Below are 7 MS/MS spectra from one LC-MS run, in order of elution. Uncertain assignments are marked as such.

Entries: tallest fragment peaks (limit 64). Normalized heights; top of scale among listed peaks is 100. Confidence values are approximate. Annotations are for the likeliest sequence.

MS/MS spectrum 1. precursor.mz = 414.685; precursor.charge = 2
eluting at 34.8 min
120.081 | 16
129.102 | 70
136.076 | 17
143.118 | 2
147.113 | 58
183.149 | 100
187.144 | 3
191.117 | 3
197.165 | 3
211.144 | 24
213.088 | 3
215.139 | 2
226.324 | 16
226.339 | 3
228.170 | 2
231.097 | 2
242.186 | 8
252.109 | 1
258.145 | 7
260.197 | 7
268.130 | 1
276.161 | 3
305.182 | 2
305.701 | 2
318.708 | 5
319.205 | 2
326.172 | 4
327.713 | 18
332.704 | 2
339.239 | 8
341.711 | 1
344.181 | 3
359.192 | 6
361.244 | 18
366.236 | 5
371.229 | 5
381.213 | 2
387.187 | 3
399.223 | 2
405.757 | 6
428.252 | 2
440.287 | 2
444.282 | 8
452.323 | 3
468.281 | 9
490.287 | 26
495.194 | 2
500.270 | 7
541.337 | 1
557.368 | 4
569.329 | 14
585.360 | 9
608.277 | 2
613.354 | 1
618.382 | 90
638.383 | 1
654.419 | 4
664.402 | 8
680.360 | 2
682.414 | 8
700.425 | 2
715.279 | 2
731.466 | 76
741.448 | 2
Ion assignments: 147.113 [y1], 252.109 [b3], 129.102 [y1-H2O]
Interpretation: HGGGGGDSGK, probability 60%; or something else, probability 40%

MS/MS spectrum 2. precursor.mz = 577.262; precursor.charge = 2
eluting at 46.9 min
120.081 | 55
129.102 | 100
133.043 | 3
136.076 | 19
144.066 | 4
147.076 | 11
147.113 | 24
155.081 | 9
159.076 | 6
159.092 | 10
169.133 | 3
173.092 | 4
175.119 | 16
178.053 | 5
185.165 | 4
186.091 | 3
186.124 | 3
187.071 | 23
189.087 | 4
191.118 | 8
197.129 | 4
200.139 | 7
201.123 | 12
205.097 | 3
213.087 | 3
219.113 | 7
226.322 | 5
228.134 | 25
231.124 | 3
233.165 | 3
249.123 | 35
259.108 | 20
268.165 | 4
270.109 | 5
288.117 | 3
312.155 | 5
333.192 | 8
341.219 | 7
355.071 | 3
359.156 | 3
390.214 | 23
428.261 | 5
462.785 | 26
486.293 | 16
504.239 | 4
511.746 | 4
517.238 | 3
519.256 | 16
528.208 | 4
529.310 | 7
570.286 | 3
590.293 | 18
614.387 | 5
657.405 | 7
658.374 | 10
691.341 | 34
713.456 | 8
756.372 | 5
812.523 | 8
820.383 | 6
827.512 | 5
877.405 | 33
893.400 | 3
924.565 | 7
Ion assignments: 147.113 [y1], 333.192 [y2], 390.214 [y3], 519.256 [y4], 590.293 [y5], 691.341 [y6], 820.383 [y7], 877.405 [y8], 129.102 [y1-H2O], 259.108 [b2-H2O], 249.123 [a2], 270.109 [int(GET-H2O)], 288.117 [int(GET)], 359.156 [int(GETA)], 120.081 [immonium F], 159.092 [immonium W]
Interpretation: EFGETAEGWK, probability 99%
Monoisotopic mass: 1152.5088 Da
Bond coverage: 8 of 9
From protein: Nucleobindin-1 (Nucb1, Q63083)
Likely co-fragmented peptide: LNLVVKPLEK [z=2] - 228.134 [b2], 341.219 [b3], 486.293 [y4], 614.387 [y5], 713.456 [y6], 812.523 [y7]

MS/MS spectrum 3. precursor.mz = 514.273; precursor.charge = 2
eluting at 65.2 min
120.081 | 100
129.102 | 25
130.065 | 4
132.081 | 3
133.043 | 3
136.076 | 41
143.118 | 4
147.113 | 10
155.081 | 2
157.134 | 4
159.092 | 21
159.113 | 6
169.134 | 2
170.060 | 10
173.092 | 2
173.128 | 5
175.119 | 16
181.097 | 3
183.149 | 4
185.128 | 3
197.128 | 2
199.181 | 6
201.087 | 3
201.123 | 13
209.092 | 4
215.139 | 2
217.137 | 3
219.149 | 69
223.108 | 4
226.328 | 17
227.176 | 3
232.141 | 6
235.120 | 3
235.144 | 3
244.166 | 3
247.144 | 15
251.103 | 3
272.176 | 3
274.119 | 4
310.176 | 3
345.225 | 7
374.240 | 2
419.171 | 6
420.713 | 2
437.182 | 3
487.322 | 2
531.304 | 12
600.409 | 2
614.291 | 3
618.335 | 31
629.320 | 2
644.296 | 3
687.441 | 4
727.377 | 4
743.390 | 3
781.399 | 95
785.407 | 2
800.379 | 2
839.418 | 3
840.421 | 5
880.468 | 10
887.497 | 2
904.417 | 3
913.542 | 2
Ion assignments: 175.119 [y1], 232.141 [y2], 345.225 [y3], 531.304 [y4], 618.335 [y5], 781.399 [y6], 880.468 [y7], 247.144 [b2], 219.149 [a2], 223.108 [int(YS-CO)], 251.103 [int(YS)], 274.119 [int(SW)], 419.171 [int(YSW-H2O)], 437.182 [int(YSW)], 120.081 [immonium F], 136.076 [immonium Y], 159.092 [immonium W]
Interpretation: FVYSWIGR, probability 99%
Monoisotopic mass: 1026.5287 Da
Bond coverage: 7 of 7
From protein: NADH dehydrogenase [ubiquinone] 1 alpha subcomplex subunit 9, mitochondrial (Ndufa9, Q5BK63)

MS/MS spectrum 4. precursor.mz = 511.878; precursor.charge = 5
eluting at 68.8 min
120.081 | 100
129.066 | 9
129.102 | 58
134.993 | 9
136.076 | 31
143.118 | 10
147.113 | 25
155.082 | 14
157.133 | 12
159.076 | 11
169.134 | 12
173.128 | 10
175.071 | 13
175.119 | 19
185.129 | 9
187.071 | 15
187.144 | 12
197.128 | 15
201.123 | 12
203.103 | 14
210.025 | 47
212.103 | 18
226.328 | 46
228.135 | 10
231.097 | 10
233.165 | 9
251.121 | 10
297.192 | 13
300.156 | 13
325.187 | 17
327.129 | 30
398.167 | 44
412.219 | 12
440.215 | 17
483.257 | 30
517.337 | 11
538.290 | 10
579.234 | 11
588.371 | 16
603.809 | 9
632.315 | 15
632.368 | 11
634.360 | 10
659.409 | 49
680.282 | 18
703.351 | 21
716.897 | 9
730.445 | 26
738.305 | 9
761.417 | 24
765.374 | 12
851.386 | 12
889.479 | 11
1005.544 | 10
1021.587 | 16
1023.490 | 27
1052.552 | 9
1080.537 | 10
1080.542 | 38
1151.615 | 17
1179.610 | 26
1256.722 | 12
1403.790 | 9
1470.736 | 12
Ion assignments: 147.113 [y1], 517.337 [y5], 588.371 [y6], 659.409 [y7], 730.445 [y8], 1080.542 [b11], 1179.610 [b12], 1470.736 [b15], 129.102 [y1-H2O], 1052.552 [a11], 1151.615 [a12], 228.135 [int(LGG)], 120.081 [immonium F]
Interpretation: TKEQASHLGGAVFSGAGNIAAATGLVK, probability 90%
Monoisotopic mass: 2554.3503 Da
Bond coverage: 8 of 26
From protein: Beta-synuclein (Sncb, Q63754)

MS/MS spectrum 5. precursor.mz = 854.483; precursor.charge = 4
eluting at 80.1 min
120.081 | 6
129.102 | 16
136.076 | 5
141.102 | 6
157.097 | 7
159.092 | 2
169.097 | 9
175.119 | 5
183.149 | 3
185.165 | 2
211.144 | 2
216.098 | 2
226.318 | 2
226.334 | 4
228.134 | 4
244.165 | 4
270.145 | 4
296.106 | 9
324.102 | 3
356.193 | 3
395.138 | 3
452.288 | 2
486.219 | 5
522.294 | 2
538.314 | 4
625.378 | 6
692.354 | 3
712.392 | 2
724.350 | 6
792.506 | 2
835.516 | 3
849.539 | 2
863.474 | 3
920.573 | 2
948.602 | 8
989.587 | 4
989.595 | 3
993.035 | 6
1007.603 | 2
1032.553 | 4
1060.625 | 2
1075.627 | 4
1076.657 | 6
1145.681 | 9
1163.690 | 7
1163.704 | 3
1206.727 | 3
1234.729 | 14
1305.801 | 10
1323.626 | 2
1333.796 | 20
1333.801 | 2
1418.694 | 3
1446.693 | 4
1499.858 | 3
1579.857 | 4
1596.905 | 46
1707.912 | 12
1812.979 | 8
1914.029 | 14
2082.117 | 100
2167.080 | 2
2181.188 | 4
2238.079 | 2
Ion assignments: 175.119 [y1], 692.354 [y5], 1075.627 [y8], 538.314 [y8^2+], 1499.858 [y12], 1596.905 [y13], 863.474 [y14^2+], 1812.979 [y15], 1914.029 [y16], 993.035 [y17^2+], 2082.117 [y18], 2181.188 [y19], 157.097 [b2], 228.134 [b3], 356.193 [b5], 625.378 [b7], 835.516 [b9], 948.602 [b10], 1076.657 [b11], 1163.690 [b12], 1234.729 [b13], 1333.796 [b14], 1032.553 [y18-H2O^2+], 1145.681 [b12-H2O], 129.102 [a2], 1206.727 [a13], 1305.801 [a14], 141.102 [int(PA-CO)], 169.097 [int(PA)], 183.149 [int(PL-CO)], 211.144 [int(PL)], 216.098 [int(QS)], 270.145 [int(PAT)], 452.288 [int(PLLQ)], 486.219 [int(PATSE)], 522.294 [int(PPVLD)], 120.081 [immonium F]
Interpretation: GVAGALRPLLQSAVPATSEPPVLDVKRPFLC[+57.0215]R, probability 99%
Monoisotopic mass: 3413.8969 Da
Bond coverage: 19 of 31
From protein: Cytochrome b-c1 complex subunit Rieske, mitochondrial (Uqcrfs1, P20788)

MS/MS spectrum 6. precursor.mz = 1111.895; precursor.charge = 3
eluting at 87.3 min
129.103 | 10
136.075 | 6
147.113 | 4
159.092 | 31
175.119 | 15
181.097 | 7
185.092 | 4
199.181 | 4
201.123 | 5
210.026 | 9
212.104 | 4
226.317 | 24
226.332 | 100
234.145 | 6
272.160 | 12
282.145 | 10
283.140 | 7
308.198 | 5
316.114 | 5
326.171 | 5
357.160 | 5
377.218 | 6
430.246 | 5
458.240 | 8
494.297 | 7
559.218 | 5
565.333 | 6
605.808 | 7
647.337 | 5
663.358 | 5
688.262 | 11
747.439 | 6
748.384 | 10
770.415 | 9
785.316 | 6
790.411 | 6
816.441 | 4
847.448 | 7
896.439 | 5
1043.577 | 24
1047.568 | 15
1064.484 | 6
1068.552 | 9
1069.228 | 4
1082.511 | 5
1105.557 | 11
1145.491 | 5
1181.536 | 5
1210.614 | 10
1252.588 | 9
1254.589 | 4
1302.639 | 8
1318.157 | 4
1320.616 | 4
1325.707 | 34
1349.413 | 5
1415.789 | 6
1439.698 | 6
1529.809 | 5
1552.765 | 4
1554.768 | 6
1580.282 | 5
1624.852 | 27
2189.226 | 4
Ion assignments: 147.113 [y1], 234.145 [y2], 647.337 [y6], 748.384 [y7], 847.448 [y8], 1043.577 [y10], 1325.707 [y13], 663.358 [y13^2+], 1624.852 [y16], 272.160 [b3], 458.240 [b4], 1145.491 [b10], 129.103 [y1-H2O], 430.246 [a4], 283.140 [int(PNA)], 308.198 [int(PPL)], 357.160 [int(PMQ)], 494.297 [int(PPLSV)], 559.218 [int(PMQSD)], 565.333 [int(PPLSVA)], 688.262 [int(PMQSDE)], 159.092 [immonium W]
Interpretation: SALWPMQSDEPPLSVAPTTPNAPVVTGEQVSK, probability 90%
Monoisotopic mass: 3332.6599 Da
Bond coverage: 11 of 31

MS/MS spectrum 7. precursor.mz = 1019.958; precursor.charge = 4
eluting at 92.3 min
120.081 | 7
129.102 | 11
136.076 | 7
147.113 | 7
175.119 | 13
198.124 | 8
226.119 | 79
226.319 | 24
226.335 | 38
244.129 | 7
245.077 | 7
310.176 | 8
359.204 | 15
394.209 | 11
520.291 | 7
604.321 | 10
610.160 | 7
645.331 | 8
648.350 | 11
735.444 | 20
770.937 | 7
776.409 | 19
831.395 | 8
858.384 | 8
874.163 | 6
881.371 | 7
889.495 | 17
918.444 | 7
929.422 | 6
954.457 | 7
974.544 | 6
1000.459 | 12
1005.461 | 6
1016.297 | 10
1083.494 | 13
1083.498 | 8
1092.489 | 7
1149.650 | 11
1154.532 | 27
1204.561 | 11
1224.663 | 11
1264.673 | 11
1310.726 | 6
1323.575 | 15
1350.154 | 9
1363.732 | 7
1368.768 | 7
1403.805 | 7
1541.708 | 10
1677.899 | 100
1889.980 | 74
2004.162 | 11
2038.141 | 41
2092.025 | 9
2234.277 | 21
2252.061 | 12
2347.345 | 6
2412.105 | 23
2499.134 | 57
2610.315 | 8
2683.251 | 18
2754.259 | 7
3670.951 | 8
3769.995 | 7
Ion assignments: 175.119 [y1], 359.204 [y3], 645.331 [y6], 831.395 [y8], 1005.461 [y10], 1092.489 [y11], 1323.575 [y14], 881.371 [b7], 2754.259 [b25], 120.081 [immonium F], 136.076 [immonium Y]
Interpretation: MYTDIQEPMLNAAQEQFGGNPFATVGSSSSSGEGTQPSR, probability 60%; or something else, probability 40%
Likely co-fragmented peptide: KDGSASGTTLLEALDC[+57.0215]ILPPTRPTDKPLRLPLQDVYK [z=4] - 147.113 [y1], 244.129 [b2], 310.176 [y2], 2234.277 [y19], 2347.345 [y20], 2610.315 [b25], 3670.951 [b34], 3769.995 [b35]

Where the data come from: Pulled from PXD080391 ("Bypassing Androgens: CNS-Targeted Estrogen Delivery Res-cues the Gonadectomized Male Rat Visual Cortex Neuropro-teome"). Taxon: Rattus norvegicus. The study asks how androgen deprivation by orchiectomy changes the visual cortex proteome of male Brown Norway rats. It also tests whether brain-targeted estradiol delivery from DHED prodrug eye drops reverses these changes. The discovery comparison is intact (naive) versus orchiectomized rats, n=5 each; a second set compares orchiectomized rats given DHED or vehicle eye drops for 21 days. Recorded for this sample: strain: Brown Norway; material: visual cortex; treatment: orchiectomy. Digestion: trypsin. The experiment used Orbitrap Exploris 480 as its mass spectrometer.